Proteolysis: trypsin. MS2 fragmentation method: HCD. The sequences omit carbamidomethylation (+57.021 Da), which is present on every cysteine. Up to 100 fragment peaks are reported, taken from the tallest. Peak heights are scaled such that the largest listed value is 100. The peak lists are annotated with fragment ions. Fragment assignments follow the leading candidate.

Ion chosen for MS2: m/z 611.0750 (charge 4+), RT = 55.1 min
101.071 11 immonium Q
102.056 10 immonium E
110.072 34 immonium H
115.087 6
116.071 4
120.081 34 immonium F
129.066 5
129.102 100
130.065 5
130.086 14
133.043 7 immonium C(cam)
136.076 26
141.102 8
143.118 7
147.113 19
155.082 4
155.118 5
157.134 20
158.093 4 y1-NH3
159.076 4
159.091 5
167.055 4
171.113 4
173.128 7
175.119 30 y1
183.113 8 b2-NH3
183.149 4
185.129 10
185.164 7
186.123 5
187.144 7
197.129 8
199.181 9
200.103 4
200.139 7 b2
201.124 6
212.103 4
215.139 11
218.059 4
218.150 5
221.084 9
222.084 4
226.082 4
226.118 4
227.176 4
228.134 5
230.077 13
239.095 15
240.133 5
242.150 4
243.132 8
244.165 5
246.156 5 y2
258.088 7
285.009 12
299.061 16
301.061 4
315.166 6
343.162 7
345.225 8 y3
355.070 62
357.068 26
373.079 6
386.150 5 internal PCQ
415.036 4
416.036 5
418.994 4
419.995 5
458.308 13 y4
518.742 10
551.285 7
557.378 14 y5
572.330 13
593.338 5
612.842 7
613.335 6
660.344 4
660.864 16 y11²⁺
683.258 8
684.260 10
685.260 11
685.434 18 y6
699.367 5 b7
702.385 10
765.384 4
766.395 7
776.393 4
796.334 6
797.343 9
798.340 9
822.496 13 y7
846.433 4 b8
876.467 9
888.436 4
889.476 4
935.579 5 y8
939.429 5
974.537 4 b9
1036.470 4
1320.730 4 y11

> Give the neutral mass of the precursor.
2440.271 Da, where the mass equals 4 times (m/z − 1.00728).

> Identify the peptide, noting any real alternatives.
KALEEAGFKM(+15.99)PCQLHQVIVAR
Match confidence: 99%

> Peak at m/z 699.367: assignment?
It is b7 at m/z 699.367: the first 7 residues (KALEEAG), charge 1+.